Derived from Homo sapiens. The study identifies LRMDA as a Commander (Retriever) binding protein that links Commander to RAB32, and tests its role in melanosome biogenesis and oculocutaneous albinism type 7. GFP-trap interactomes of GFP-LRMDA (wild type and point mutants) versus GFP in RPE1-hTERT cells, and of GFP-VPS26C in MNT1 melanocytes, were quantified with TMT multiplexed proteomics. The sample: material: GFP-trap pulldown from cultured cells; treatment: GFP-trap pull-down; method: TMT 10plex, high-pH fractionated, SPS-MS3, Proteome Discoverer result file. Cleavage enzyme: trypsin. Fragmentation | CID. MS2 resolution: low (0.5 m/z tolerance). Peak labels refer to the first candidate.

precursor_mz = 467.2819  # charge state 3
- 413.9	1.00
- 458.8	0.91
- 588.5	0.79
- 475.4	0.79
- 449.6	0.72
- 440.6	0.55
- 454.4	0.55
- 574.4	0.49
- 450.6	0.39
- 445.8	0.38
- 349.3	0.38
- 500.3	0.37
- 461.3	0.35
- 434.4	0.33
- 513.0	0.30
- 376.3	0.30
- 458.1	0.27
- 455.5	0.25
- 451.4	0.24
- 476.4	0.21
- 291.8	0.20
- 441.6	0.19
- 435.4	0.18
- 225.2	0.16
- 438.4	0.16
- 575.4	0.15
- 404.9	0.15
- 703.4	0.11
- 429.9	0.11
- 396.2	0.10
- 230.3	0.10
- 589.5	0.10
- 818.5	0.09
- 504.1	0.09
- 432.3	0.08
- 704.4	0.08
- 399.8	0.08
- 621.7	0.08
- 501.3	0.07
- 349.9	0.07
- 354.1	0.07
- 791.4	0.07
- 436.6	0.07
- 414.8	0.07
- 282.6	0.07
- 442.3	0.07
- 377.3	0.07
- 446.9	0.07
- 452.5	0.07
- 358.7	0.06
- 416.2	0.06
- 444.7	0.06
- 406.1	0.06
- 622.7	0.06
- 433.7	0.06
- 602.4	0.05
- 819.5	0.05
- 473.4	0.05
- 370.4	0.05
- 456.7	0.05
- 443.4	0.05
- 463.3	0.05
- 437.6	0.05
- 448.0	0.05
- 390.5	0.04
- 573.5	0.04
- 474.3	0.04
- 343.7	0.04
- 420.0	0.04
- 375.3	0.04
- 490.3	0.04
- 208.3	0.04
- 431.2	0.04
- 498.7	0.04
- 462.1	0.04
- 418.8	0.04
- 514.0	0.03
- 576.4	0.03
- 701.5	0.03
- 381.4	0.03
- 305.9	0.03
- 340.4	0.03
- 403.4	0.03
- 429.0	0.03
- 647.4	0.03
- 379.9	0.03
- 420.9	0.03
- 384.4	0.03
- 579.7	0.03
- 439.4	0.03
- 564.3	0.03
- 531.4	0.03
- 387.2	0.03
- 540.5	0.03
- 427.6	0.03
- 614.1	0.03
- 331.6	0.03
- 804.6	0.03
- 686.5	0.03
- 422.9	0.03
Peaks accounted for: {"376.3": "y1 +K[+229.1629]", "475.4": "y2 +V", "574.4": "y3 +V", "703.4": "y4 +E", "818.5": "y5 +D", "588.5": "y6^2 +K[+229.1629]", "438.4": "y7^3 +H", "225.2": "b2 +SH", "291.8": "b3^2 +K[+229.1629]", "349.3": "b4^2 +D", "413.9": "b5^2 +E", "513.0": "b7^2 +VV", "404.9": "b5-H2O^2", "504.1": "b7-H2O^2", "461.3": "parent-H2O^3", "377.3": "y1 isotope", "476.4": "y2 isotope", "575.4": "y3 isotope", "819.5": "y5 isotope"}
Candidate peptides:
1. SHK[+229.1629]DEVVK[+229.1629] (98%)
PTMs: a TMT 6/10/11-plex tag on K3 and a TMT 6/10/11-plex tag on K8
Chemical formula: C56[13C]8H108N14[15N]2O18
Precursor error: +0.2 ppm
Bonds covered: 7 of 7
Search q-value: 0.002
Protein's organism: Homo sapiens
Residues the ladder does not order: none